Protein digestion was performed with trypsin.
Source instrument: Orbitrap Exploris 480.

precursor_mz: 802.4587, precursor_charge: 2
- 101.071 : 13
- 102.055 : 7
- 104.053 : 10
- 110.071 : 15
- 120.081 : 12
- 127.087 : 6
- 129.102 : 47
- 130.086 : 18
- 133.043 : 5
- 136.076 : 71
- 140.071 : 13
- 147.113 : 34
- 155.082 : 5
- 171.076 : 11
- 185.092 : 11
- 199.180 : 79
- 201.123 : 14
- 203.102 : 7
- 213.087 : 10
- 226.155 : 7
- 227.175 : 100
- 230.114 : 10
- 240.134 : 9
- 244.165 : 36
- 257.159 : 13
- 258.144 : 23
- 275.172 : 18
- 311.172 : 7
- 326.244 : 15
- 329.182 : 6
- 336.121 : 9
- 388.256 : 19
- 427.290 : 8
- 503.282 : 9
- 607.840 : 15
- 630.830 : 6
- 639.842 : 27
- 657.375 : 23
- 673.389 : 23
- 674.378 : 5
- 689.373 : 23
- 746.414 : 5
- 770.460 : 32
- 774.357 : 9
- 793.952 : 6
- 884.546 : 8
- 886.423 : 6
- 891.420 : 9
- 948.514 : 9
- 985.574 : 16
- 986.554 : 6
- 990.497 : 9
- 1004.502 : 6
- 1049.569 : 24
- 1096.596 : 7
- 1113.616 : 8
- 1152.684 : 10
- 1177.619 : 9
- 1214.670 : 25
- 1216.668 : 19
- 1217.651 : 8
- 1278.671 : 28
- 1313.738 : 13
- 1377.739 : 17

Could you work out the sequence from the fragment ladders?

The uncharged mass of the precursor at m/z 802.4587 (2+) is 1602.903 Da.

y ions read from the C-terminal end; the starting point is water plus a proton (19.018):
y1 147.113: +128.095 = K
y2 275.172: +128.059 = Q
y3 388.256: +113.084 = L/I
y4 503.282: +115.026 = D
y6 673.389: +170.107 = possibly A + V, or G + L/I (order not shown)
y8 948.514: +275.125 = possibly F + Q, or K + M(+15.99) (order not shown)
y9 1049.569: +101.055 = T
y10 1177.619: +128.050 = Q
y11 1278.671: +101.052 = T
y12 1377.739: +99.068 = V
From: last y ion; to: whole peptide (MH+); difference: 226.17 = perhaps L/I + L/I

The b-ion series, read from the N-terminus, with a start of 1.007 (one proton):
b2 227.175: +226.168 = perhaps L/I + L/I
b3 326.244: +99.069 = V
b4 427.290: +101.046 = T
b ion 1216.668: +789.378 = an unresolved gap
From: last b ion; to: whole peptide (MH+ - H2O); difference: 369.23 = an unresolved gap

What the steps support is <226.168>VTQT<275.125><170.107>DLQK; they leave the rest open. Mass does not tell L from I, so L stands for either.

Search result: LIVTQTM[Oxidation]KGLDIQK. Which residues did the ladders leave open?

226.168: LI, 226.168 by calculation
275.125: M[Oxidation]K, 275.130 by calculation
170.107: GL, 170.106 by calculation
The whole peptide comes to 1602.901 Da, against 1602.903 measured.

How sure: confident, 99%
Labelled peaks: 147.11 = y1 | 275.17 = y2 | 388.26 = y3 | 503.28 = y4 | 673.39 = y6 | 948.51 = y8 | 1049.57 = y9 | 1177.62 = y10 | 1278.67 = y11 | 639.84 = y11++ | 1377.74 = y12 | 689.37 = y12++ | 227.18 = b2 | 326.24 = b3 | 427.29 = b4 | 1216.67 = b11 | 129.10 = y1-H2O | 130.09 = y1-NH3 | 257.16 = y2-H2O | 258.14 = y2-NH3 | 985.57 = y9-CH4SO | 1214.67 = y11-CH4SO | 607.84 = y11-CH4SO++ | 630.83 = y11-H2O++ | 1313.74 = y12-CH4SO | 657.38 = y12-CH4SO++ | 199.18 = a2 | 770.46 = parent-CH4SO++ | 793.95 = parent-NH3++ | 201.12 = int(VT) | 230.11 = int(TQ) | 311.17 = int(VTQ-H2O) | 329.18 = int(VTQ) | 101.07 = imm Q | 104.05 = imm M